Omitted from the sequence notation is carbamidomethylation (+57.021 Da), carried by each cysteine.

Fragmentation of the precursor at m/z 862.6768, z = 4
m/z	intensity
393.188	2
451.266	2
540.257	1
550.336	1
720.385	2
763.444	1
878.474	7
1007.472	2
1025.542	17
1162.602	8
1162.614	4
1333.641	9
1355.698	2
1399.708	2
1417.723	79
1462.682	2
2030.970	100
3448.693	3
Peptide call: RFGNNQTFRPDEPSVAVDPGTHFDNVVYLR (0.90)
PTMs: none | Molecular formula: C153H227N45O47 | Precursor mass error: +0.7 ppm | Matched intensity: 95% | From protein: Putative cytochrome c biogenesis protein, transmembrane region (NVIE_011760, A0A060HFP4) | Organism: Nitrososphaera viennensis | Order taken from the database: R1-D11, P13-D18, P19-T21, N25-V26, Y28-R30
Matched peaks: 393.188 internal PGTH, 451.266 y(3)+, 540.257 internal PGTHF, 550.336 y(4)+, 763.444 y(6)+, 878.474 y(7)+, 1007.472 b(18)-NH3++, 1025.542 y(8)+, 1162.602 y(9)+, 1333.641 b(11)+, 1399.708 y(12)-H2O+, 1417.723 y(12)+, 1462.682 b(12)+, 2030.970 b(18)+

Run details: The biological material was derived from Nitrososphaera viennensis EN76. Conditions of this sample: strain: EN76; material: cells; treatment: copper limitation (TETA chelator); time: 13 days; extract: TRIzol protein extract. enzyme=trypsin. The mass spectrometer was Q Exactive Plus. Fragment m/z values are singly charged equivalents where a charge could be assigned, and as recorded otherwise.